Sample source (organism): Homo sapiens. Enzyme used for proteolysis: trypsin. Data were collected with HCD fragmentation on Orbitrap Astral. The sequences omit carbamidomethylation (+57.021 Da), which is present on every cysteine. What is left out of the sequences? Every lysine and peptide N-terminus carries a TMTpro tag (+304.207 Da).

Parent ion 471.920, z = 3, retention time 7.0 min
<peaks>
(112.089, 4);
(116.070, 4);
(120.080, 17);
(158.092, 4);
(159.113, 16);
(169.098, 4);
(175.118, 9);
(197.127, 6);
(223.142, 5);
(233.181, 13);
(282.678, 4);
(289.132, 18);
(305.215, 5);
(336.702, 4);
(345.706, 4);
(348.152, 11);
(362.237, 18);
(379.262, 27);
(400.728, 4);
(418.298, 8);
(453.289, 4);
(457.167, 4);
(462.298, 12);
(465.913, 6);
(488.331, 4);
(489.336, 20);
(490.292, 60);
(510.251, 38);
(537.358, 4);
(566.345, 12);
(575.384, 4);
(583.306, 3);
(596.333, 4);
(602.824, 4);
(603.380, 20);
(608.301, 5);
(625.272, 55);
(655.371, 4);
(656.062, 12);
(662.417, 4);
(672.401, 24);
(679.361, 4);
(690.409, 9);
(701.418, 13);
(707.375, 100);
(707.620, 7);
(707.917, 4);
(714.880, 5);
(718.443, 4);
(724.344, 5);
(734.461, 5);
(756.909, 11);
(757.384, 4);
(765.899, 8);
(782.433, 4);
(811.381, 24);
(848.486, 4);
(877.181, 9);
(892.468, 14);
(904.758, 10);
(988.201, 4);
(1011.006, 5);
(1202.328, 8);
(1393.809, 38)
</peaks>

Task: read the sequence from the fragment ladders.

The 3+ precursor ion, m/z 471.920, has neutral mass 1412.738 Da.

y fragments, read from the C-terminus, starting with one water and one proton (19.018):
y1 175.118: +156.100 = R
y 510.251: +335.133 = an open gap
y 625.272: +115.021 = D
y 724.344: +99.072 = V
y 811.381: +87.037 = S
Delta mass, final y ion to intact peptide (MH+): 602.36 = an open gap

b fragments, read from the N-terminus, starting with one proton (1.007):
b1 362.237: +361.230 = G with the terminal +304.21
b2 490.292: +128.055 = Q
b3 603.380: +113.088 = L/I
b4 690.409: +87.029 = S

That gives GQLSVD{335.133}R; these steps do not settle the rest. Any L could be I.

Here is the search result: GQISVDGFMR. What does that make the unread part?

335.133 Da is GFM, whose residues add up to 335.130.
Whole peptide: calculated 1412.741 Da, measured 1412.738.

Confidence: 0.99
Identified fragments: {"120.080": "F immonium", "158.092": "y1-NH3", "175.118": "y1", "289.132": "y2-NH3", "305.215": "intact tag", "362.237": "b1", "462.298": "a2", "465.913": "precursor-H2O+++", "490.292": "b2", "510.251": "y4", "575.384": "a3", "603.380": "b3", "625.272": "y5", "662.417": "a4", "672.401": "b4-H2O", "690.409": "b4", "707.375": "precursor++", "724.344": "y6", "811.381": "y7"}